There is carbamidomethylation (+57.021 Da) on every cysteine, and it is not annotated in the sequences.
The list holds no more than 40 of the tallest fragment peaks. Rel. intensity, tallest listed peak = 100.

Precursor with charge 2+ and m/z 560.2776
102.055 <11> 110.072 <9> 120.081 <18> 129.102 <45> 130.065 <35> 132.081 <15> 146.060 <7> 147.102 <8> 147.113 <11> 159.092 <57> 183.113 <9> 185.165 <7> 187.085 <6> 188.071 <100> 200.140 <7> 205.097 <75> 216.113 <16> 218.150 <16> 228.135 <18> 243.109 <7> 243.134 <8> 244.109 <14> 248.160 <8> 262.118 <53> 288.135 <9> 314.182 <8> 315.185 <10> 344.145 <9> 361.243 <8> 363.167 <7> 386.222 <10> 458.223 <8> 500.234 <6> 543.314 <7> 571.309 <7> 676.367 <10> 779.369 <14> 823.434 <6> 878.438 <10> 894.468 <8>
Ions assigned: 159.092 Imm-W, 187.085 y1-H2O, 205.097 y1, 244.109 y2-H2O, 262.118 y2, 344.145 internal DDI, 363.167 y3, 458.223 b4, 543.314 a5, 571.309 b5
Candidate sequences:
  VKDDIWTGW (99%)
Error: +0.9 ppm
Intensity explained: 35%
Bonds covered: 5 of 8
From protein: Flagellar associated protein (CHLRE_14g614850v5, A0A2K3CXH6)
Organism: Chlamydomonas reinhardtii
Peptide ends: one end was not made by the enzyme
Order not fixed by the main ion series: V1-D4

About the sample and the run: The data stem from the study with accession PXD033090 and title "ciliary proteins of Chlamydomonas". Sample: Chlamydomonas reinhardtii. Conditions of this sample: strain: 21gr (CC-1690, mt+); genotype: wild type; material: cilia. enzyme=trypsin. The fragmentation method was HCD, and the measurements were made on Q Exactive HF.